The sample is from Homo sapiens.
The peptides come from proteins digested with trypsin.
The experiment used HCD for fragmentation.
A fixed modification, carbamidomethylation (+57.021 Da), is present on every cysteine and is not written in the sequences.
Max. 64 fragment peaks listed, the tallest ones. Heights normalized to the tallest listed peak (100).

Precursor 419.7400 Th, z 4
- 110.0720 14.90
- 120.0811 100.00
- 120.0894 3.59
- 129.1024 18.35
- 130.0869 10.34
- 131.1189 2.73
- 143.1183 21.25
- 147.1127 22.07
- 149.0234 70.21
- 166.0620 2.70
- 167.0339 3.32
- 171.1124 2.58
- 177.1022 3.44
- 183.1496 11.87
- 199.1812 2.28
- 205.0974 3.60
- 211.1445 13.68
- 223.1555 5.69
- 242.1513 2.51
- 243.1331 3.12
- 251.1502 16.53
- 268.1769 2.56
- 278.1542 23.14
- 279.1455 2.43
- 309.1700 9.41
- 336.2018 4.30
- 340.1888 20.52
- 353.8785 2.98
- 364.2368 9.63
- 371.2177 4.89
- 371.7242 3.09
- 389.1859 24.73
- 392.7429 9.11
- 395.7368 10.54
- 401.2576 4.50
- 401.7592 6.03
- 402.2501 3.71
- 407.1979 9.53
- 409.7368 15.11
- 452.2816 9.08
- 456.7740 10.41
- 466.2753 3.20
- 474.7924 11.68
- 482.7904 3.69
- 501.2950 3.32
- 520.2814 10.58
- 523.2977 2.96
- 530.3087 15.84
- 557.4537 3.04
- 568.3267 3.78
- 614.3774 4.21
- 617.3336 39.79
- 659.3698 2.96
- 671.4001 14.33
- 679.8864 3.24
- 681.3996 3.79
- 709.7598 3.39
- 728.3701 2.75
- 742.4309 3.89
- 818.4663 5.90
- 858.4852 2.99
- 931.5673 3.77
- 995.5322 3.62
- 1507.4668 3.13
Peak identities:
y1 147.1127
y2 278.1542
y3 407.1979
y4 520.2814
y5 617.3336
y5^2+ 309.1700
y7 858.4852
y8 995.5322
y11^2+ 679.8864
b2 205.0974
b5 568.3267
b6 681.3996
b7 818.4663
b7^2+ 409.7368
b8 931.5673
b8^2+ 466.2753
b9^2+ 530.3087
b9^3+ 353.8785
y1-H2O 129.1024
y1-NH3 130.0869
y3-H2O 389.1859
y6-NH3 728.3701
a2 177.1022
int. GI-CO 143.1183
int. GI 171.1124
int. PL-CO 183.1496
int. PL 211.1445
int. LH-CO 223.1555
int. LQ 242.1513
int. LE 243.1331
int. LH 251.1502
int. PLE 340.1888
int. ILH 364.2368
int. LHLH 501.2950
H immonium 110.0720
F immonium 120.0811
Best candidate: FGILHLHLQPLEMK - very strong, 99%
Modified residues: none | Explained intensity: 69% | From protein: Transmembrane protein 131-like (TMEM131L, A2VDJ0) | Residues: 673-686 | Organism: Homo sapiens